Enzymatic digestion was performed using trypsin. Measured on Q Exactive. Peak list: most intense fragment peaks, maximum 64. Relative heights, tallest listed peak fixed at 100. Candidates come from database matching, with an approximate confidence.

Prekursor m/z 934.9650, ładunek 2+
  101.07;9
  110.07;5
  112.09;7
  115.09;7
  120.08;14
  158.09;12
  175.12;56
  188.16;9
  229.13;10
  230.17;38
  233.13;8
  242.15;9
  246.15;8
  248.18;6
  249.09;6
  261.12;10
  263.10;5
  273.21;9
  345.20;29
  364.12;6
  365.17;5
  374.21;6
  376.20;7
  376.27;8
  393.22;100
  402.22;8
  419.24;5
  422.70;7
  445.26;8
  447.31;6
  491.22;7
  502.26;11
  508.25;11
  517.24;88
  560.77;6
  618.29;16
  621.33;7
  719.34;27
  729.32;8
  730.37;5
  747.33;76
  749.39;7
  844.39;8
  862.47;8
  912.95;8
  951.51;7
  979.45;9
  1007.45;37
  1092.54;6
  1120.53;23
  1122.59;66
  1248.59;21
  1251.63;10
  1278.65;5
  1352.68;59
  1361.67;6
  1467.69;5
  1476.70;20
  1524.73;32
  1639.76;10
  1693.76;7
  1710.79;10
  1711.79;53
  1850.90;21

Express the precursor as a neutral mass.
M = (m/z − 1.00728) × 2 = 1867.915 Da.

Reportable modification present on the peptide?
Yes, namely a TMT 6/10/11-plex tag on the N-terminus.

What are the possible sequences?
[+229.1629]-DGDTEPYLQIDFAR
Confidence: very strong
Competing matches: n/a

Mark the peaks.
101.07 -> imm. Q, 112.09 -> imm. R-NH3, 120.08 -> imm. F, 158.09 -> y1-NH3, 175.12 -> y1, 229.13 -> y2-NH3, 230.17 -> intact tag, 233.13 -> int. PY-CO, 242.15 -> int. LQ, 246.15 -> y2, 261.12 -> int. PY, 263.10 -> int. DF, 345.20 -> b1, 374.21 -> int. PYL, 376.20 -> y3-NH3, 393.22 -> y3, 402.22 -> b2, 491.22 -> y4-NH3, 502.26 -> int. PYLQ, 508.25 -> y4, 517.24 -> b3, 618.29 -> b4, 621.33 -> y5, 719.34 -> a5, 729.32 -> b5-H2O, 730.37 -> int. PYLQID, 747.33 -> b5, 749.39 -> y6, 844.39 -> b6, 862.47 -> y7, 979.45 -> a7, 1007.45 -> b7, 1092.54 -> a8, 1120.53 -> b8, 1122.59 -> y9, 1248.59 -> b9, 1251.63 -> y10, 1352.68 -> y11, 1361.67 -> b10, 1476.70 -> b11, 1524.73 -> y13